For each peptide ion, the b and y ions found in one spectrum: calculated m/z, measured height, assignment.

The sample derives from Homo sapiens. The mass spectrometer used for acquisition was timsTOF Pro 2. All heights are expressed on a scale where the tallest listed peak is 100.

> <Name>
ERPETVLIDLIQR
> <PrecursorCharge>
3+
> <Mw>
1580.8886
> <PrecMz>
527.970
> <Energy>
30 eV
m/e	rel. int.	label
286.151	42	b2
303.178	12	y2
307.151	10	b5^2
383.204	29	b3
416.262	35	y3
512.246	42	b4
527.282	30	b9^2
529.346	68	y4
613.294	50	b5
644.373	100	y5
712.362	78	b6
757.457	54	y6
825.446	64	b7
870.541	11	y7
1053.557	32	b9
END

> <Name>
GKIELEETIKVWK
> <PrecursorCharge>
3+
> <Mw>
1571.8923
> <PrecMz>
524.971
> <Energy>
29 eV
m/e	rel. int.	label
299.208	59	b3
333.192	71	y2
428.250	45	b4
432.261	31	y3
516.790	33	y8^2
560.355	56	y4
573.332	73	y9^2
637.853	16	y10^2
670.377	75	b6
673.440	100	y5
694.395	43	y11^2
774.487	13	y6
799.420	49	b7
903.530	48	y7
1032.572	64	y8
1145.656	71	y9
1240.715	89	b11
END

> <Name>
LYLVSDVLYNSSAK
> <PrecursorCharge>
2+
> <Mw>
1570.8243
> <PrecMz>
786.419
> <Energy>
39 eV
m/e	rel. int.	label
277.155	100	b2
305.182	3	y3
390.239	33	b3
392.214	34	y4
489.307	26	b4
506.257	14	y5
576.339	15	b5
669.320	43	y6
691.366	6	b6
782.404	20	y7
790.435	9	b7
881.473	9	y8
996.500	19	y9
1083.532	63	y10
1182.600	22	y11
1295.684	15	y12
1458.747	7	y13
END

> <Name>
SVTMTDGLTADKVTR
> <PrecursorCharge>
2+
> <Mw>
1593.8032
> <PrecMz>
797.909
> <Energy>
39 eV
m/e	rel. int.	label
276.167	87	y2
288.155	16	b3
419.196	48	b4
503.330	34	y4
520.244	81	b5
618.357	85	y5
689.394	44	y6
692.292	19	b7
790.442	35	y7
805.376	16	b8
903.526	18	y8
960.547	40	y9
1075.574	45	y10
1176.622	100	y11
1408.710	18	y13
END

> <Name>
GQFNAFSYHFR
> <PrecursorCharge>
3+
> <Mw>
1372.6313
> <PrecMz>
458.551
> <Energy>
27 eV
m/e	rel. int.	label
230.127	95	y3^2
322.187	63	y2
333.156	62	b3
355.174	76	y5^2
428.709	62	y6^2
459.246	44	y3
464.227	27	y7^2
622.310	100	y4
709.342	21	y5
856.410	20	y6
927.447	39	y7
1041.490	10	y8
1052.458	50	b9
END